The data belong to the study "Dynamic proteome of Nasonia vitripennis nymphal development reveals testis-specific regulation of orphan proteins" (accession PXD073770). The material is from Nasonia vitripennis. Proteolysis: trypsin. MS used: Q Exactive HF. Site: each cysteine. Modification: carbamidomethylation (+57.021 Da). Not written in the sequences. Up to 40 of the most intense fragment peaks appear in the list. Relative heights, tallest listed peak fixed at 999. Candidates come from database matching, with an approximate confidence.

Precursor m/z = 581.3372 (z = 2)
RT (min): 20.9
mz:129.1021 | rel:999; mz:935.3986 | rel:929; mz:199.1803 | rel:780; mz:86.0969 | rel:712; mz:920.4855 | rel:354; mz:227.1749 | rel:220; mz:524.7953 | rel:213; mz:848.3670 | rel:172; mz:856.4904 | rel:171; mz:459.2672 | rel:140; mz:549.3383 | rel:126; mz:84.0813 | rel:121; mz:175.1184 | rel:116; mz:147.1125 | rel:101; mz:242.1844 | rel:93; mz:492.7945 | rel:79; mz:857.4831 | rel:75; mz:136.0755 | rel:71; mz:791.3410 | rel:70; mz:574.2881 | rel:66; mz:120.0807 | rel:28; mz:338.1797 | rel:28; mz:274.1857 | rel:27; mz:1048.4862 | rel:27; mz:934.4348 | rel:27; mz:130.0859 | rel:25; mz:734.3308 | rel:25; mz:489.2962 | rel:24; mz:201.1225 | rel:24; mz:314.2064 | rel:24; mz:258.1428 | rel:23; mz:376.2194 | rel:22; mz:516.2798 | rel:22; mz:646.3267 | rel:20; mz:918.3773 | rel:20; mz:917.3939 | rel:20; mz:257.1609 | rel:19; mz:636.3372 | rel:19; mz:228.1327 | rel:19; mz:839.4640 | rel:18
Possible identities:
1. IKGNIM[Oxidation]LTQK, probability 99%
Modifications: oxidation on M6; Chemical formula: C50H92N14O15S; Calculated mass: 1160.6587 Da; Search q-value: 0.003; Taxon: Nasonia vitripennis; Measured neutral mass: 1160.660 Da; Residues whose order the peaks leave open: G3-I5, T8-Q9
Fragment matches: 147.1125 = y1, 376.2194 = y3, 489.2962 = y4, 636.3372 = y5, 920.4855 = y8, 524.7953 = y9^2, 242.1844 = b2, 129.1021 = y1-18, 130.0859 = y1-17, 257.1609 = y2-18, 258.1428 = y2-17, 856.4904 = y8-64, 492.7945 = y9-64^2, 516.2798 = y9-17^2, 549.3383 = parent-64^2, 84.0813 = immonium K-17, 86.0969 = immonium L/I